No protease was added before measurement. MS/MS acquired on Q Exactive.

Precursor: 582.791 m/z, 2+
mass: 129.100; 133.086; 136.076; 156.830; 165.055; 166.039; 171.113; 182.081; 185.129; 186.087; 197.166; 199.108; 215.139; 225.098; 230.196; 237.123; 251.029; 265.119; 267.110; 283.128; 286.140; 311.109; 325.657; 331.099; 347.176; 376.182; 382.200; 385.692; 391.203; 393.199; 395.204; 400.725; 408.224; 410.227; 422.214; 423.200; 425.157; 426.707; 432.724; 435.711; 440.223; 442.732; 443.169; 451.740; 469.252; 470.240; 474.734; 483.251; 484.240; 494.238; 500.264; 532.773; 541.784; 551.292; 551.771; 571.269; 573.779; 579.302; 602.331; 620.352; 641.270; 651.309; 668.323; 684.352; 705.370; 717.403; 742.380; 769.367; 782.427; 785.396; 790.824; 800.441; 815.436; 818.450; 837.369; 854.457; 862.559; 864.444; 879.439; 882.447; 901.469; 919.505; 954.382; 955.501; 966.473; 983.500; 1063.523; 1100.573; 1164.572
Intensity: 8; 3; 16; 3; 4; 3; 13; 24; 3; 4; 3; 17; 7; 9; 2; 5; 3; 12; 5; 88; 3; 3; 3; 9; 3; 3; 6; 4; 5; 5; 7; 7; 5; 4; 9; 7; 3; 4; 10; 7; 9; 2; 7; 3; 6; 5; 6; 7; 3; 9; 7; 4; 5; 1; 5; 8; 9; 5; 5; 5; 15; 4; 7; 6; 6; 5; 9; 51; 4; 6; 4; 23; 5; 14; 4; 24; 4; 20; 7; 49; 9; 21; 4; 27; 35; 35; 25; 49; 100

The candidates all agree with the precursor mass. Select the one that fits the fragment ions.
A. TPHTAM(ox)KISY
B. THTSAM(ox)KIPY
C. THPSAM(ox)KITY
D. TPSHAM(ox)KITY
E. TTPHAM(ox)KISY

The answer is D.

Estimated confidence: 0.99
Fragment ions: 1164.572 prec; 283.128 y2; 769.367 b7; 882.447 b8; 983.500 b9; 966.473 y8; 955.501 a9; 1063.523 y9; 182.081 y1; 854.457 a8; 919.505 b9-64; 864.444 b8-18; 199.108 b2; 136.076 Y immonium; 641.270 b6; 818.450 b8-64; 171.113 a2; 265.119 y2-18; 432.724 b8-18^2+; 573.779 prec-18^2+; 225.098 int(SH); 494.238 b5; 742.380 y6; 440.223 y7^2+; 483.251 b9-18^2+; 423.200 b4; 443.169 int(SHAM(ox)); 215.139 int(IT); 879.439 y7; 668.323 int(PSHAM(ox)K); 395.204 a4; 474.734 y8-18^2+; 705.370 b7-64; 815.436 y7-64; 408.224 y7-64^2+; 376.182 b7-18^2+; 347.176 int(AM(ox)K); 286.140 b3